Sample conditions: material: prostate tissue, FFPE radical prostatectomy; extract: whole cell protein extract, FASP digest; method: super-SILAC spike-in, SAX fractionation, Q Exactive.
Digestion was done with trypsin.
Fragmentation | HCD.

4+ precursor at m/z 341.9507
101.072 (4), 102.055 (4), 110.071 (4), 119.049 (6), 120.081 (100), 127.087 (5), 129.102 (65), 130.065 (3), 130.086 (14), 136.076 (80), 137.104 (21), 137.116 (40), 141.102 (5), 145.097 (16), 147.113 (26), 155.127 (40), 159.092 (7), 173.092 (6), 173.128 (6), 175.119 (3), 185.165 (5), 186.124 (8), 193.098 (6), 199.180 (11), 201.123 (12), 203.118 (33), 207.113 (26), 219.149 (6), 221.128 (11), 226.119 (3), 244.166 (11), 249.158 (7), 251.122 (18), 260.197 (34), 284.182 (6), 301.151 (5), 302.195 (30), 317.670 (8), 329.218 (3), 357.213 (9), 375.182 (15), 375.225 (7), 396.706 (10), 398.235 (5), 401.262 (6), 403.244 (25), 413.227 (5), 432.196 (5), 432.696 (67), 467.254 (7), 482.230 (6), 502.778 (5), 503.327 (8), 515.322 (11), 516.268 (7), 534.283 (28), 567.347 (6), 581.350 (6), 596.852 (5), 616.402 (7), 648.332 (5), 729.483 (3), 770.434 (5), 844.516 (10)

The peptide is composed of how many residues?
A total of 12 residues.

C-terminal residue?
That is lysine (K).

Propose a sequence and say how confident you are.
* TAYGKDLIKDLK	confident

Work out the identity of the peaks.
129.102 y1-H2O+; 130.086 y1-NH3+; 136.076 imm(Y); 145.097 a2+; 147.113 y1+; 173.092 b2+; 260.197 y2+; 301.151 internal-GKD; 357.213 y3-H2O+; 375.225 y3+; 398.235 y10+++; 503.327 y4+; 515.322 y9++; 596.852 y10++; 616.402 y5+; 729.483 y6+; 844.516 y7+

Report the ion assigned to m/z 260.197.
m/z 260.197 is identified as y2+, representing the last 2 residues (LK), charge 1+.

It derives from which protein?
Annexin A11 (ANXA11, P50995), residues 244 to 255.